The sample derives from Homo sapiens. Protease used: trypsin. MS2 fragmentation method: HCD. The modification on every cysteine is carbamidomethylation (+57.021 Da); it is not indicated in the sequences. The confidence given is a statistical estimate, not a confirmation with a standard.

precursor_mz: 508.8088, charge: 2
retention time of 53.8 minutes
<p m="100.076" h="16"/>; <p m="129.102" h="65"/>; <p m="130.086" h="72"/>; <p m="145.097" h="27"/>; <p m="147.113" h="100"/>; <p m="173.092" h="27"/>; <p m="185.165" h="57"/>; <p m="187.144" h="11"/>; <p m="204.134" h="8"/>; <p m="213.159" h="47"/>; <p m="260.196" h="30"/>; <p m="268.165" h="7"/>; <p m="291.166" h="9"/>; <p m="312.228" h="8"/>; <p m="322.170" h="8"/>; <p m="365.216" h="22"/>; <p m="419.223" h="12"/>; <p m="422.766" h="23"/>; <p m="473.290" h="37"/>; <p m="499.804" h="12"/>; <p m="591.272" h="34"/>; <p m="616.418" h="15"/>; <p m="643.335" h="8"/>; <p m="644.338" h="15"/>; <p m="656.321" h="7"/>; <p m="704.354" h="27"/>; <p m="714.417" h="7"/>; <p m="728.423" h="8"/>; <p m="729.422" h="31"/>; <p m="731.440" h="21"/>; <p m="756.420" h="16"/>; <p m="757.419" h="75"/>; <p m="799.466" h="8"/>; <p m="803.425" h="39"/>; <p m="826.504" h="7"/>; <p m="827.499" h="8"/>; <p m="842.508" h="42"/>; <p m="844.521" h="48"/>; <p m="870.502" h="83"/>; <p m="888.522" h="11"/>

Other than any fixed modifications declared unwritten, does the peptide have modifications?
No, none.

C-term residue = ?
Residue: lysine (K).

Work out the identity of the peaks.
y1 +K 147.113, y2 +L 260.196, y5 +RSL 616.418, y6 +D 731.440, y7 +L 844.521, y7++ 422.766, y8++ +T 473.290, b2 +AT 173.092, b6 644.338, b7 +L 757.419, b8 +L 870.502, y1-H2O 129.102, y1-NH3 130.086, y6-NH3 714.417, y7-NH3 827.499, b3-H2O 268.165, a2 145.097, a7 729.422, a8 842.508, parent-H2O++ 499.804

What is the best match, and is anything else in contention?
ATLDRSLLK
Probability: 99%
Probable co-eluting peptide: IVVLGDGASGK, 2+, precursor 508.29. Ions: y2 204.134, b2 213.159, y3 291.166, b3 312.228, y5 419.223, y7 591.272, y8 704.354, y9 803.425